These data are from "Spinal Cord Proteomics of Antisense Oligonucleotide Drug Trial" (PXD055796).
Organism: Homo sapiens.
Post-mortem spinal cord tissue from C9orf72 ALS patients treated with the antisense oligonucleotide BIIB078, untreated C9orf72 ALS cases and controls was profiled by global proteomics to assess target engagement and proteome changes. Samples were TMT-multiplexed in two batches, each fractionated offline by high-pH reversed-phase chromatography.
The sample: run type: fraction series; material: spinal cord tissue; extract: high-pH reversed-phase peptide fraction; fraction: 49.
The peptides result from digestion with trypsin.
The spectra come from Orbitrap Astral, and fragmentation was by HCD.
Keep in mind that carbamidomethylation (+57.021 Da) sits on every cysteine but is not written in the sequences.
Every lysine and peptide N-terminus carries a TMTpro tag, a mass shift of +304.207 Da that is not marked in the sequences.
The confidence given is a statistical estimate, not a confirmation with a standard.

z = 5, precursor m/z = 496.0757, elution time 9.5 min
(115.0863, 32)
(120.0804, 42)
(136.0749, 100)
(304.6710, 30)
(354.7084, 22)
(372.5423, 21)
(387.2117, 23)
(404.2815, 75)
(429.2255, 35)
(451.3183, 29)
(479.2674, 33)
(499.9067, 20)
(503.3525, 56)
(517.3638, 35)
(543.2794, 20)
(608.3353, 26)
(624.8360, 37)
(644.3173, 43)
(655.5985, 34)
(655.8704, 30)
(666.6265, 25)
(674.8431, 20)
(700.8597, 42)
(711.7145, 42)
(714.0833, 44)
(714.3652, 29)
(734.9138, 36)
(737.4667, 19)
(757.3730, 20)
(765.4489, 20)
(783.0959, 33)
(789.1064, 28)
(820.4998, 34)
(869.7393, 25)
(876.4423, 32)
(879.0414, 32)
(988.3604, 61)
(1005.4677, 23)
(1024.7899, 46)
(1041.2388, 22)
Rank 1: VVYALLNLYEHHHSAHLR, 60% / none of these, 40%
Observed mass: 2475.342 Da
Peak annotations: y7++ 429.2255, y12++ 757.3730, b1 404.2815, b2 503.3525, y4-NH3 479.2674, immonium Y 136.0749